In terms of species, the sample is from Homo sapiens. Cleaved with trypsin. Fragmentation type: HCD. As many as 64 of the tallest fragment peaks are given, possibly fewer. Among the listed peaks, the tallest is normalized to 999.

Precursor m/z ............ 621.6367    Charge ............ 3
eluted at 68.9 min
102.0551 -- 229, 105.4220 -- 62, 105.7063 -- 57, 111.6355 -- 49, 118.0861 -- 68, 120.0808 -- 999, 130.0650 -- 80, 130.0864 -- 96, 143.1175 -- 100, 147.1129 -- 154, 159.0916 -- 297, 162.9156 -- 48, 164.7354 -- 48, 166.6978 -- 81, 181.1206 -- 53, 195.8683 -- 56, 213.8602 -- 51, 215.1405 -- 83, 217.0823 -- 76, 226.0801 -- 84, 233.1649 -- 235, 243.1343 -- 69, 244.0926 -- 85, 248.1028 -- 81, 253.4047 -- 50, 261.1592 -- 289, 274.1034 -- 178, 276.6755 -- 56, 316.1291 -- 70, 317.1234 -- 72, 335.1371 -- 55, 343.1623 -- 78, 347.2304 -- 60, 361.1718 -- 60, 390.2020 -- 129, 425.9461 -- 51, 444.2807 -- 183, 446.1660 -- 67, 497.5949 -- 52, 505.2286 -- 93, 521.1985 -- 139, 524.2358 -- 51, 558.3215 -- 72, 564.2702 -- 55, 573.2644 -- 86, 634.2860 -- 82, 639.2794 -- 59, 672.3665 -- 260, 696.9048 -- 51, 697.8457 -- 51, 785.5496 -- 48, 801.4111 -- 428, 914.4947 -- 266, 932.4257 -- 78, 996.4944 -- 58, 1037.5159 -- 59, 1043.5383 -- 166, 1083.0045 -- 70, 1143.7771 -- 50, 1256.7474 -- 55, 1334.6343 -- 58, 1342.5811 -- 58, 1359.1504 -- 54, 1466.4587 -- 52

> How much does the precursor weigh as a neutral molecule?
1861.888 Da, obtained as 3 × (m/z − 1.00728).

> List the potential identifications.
{"[Carbamyl]-GFSEGLWEIENNPTVK": "high"}

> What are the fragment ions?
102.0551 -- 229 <imm E>, 105.4220 -- 62 <?>, 105.7063 -- 57 <?>, 111.6355 -- 49 <?>, 118.0861 -- 68 <?>, 120.0808 -- 999 <imm F>, 130.0650 -- 80 <?>, 130.0864 -- 96 <y1-17>, 143.1175 -- 100 <?>, 147.1129 -- 154 <y1>, 159.0916 -- 297 <imm W>, 162.9156 -- 48 <?>, 164.7354 -- 48 <?>, 166.6978 -- 81 <?>, 181.1206 -- 53 <?>, 195.8683 -- 56 <?>, 213.8602 -- 51 <?>, 215.1405 -- 83 <int(EI-28)>, 217.0823 -- 76 <int(SE)>, 226.0801 -- 84 <int(EN-18)>, 233.1649 -- 235 <?>, 243.1343 -- 69 <int(EI)>, 244.0926 -- 85 <int(EN)>, 248.1028 -- 81 <b2>, 253.4047 -- 50 <?>, 261.1592 -- 289 <?>, 274.1034 -- 178 <int(SEG)>, 276.6755 -- 56 <?>, 316.1291 -- 70 <int(WE)>, 317.1234 -- 72 <b3-18>, 335.1371 -- 55 <b3>, 343.1623 -- 78 <?>, 347.2304 -- 60 <y3>, 361.1718 -- 60 <?>, 390.2020 -- 129 <?>, 425.9461 -- 51 <?>, 444.2807 -- 183 <y4>, 446.1660 -- 67 <b4-18>, 497.5949 -- 52 <?>, 505.2286 -- 93 <?>, 521.1985 -- 139 <b5>, 524.2358 -- 51 <?>, 558.3215 -- 72 <y5>, 564.2702 -- 55 <?>, 573.2644 -- 86 <?>, 634.2860 -- 82 <b6>, 639.2794 -- 59 <?>, 672.3665 -- 260 <y6>, 696.9048 -- 51 <?>, 697.8457 -- 51 <?>, 785.5496 -- 48 <?>, 801.4111 -- 428 <y7>, 914.4947 -- 266 <y8>, 932.4257 -- 78 <?>, 996.4944 -- 58 <?>, 1037.5159 -- 59 <?>, 1043.5383 -- 166 <y9>, 1083.0045 -- 70 <?>, 1143.7771 -- 50 <?>, 1256.7474 -- 55 <?>, 1334.6343 -- 58 <?>, 1342.5811 -- 58 <?>, 1359.1504 -- 54 <?>, 1466.4587 -- 52 <?>

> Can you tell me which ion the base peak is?
Ion: imm F. m/z: 120.0808. Corresponds to the immonium ion of phenylalanine.

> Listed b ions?
b2, b3, b5 and b6.

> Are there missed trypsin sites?
No, none.

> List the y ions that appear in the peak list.
y1, y3, y4, y5, y6, y7, y8 and y9.